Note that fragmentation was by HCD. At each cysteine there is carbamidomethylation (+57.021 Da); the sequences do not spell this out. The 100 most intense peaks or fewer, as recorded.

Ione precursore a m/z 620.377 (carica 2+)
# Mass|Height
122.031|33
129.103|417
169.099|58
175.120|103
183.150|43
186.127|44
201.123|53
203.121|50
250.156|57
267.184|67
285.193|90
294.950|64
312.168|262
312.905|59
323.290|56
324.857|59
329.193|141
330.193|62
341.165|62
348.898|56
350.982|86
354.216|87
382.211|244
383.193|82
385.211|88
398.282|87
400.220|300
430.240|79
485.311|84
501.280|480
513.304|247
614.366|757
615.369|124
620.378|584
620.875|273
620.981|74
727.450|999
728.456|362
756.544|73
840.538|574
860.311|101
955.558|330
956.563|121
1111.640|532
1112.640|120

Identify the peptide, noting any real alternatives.
KGVDIIIATPGR
Estimated confidence: 0.99

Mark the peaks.
169.099  b2-NH3
175.120  y1
186.127  b2
267.184  b3-H2O
285.193  b3
312.168  y3-NH3
329.193  y3
382.211  b4-H2O
383.193  b4-NH3
385.211  internal GVDI
400.220  b4
430.240  y4
485.311  a5
501.280  y5
513.304  b5
614.366  y6
615.369  y6 M+1
620.378  p(2+)
620.875  p(2+) M+1
727.450  y7
728.456  y7 M+1
840.538  y8
955.558  y9
956.563  y9 M+1
1111.640  y11
1112.640  y11 M+1

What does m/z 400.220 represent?
The signal at m/z 400.220 corresponds to b4, namely the first 4 residues (KGVD), charge 1+.

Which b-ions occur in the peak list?
b2, b3, b4 and b5.

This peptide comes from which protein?
Probable ATP-dependent RNA helicase DDX53 (DDX53, Q86TM3), residues 344 to 355 (other genes whose proteins hold it: 1).

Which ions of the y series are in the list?
y1, y3, y4, y5, y6, y7, y8, y9 and y11.